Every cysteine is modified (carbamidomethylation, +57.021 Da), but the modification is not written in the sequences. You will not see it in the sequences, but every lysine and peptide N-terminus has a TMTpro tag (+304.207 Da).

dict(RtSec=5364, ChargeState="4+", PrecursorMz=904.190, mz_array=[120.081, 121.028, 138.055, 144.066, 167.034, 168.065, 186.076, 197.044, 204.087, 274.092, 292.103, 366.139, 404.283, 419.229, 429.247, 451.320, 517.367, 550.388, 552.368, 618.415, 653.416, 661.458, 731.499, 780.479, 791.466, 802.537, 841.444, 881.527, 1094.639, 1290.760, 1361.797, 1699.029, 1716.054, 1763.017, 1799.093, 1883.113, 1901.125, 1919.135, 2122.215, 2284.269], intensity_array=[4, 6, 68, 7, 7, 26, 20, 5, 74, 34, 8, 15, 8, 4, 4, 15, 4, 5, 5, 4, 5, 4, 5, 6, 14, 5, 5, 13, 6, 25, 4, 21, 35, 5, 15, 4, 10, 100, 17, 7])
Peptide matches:
* VLTLAN[+1897.6821]FTTK [highly likely]
Modifications: an N-glycan of composition HexNAc4Hex4Fuc1NeuAc1 on N6; Molecular formula: C140[13C]14H255N19[15N]4O73; Calculated monoisotopic mass: 3612.7300 Da; Intensity explained: 74%; Bonds covered: 8 of 9; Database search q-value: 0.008; Protein match: Thy-1 membrane glycoprotein (Thy1, P01830); Protein's organism: Rattus norvegicus
Annotation:
| m/z | ion |
|---|---|
| 1919.135 | Y1+ |
| 204.087 | HexNAc |
| 138.055 | HexNAc fragment |
| 1716.054 | Y0+ |
| 274.092 | NeuAc-H2O |
| 168.065 | HexNAc-2H2O |
| 186.076 | HexNAc-H2O |
| 2122.215 | Y2+ |
| 366.139 | HexHexNAc |
| 451.320 | y1+ |
| 292.103 | NeuAc |
| 404.283 | b1+ |
| 2284.269 | Y3+ |
| 144.066 | HexNAc fragment |
| 653.416 | y3+ |
| 731.499 | b4+ |
| 552.368 | y2+ |
| 802.537 | b5+ |
| 618.415 | b3+ |
| 120.081 | imm. F |
| 517.367 | b2+ |

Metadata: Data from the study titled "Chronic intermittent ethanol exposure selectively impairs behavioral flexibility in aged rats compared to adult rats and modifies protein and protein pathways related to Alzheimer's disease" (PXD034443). The sample material stems from Rattus norvegicus. Recorded for this sample: material: hippocampus; time: young adult (8 weeks old at start); tmt mix: ethanol gavage and water gavage rats; fraction: 16. For digestion, trypsin was used. Data were collected on Q Exactive HF.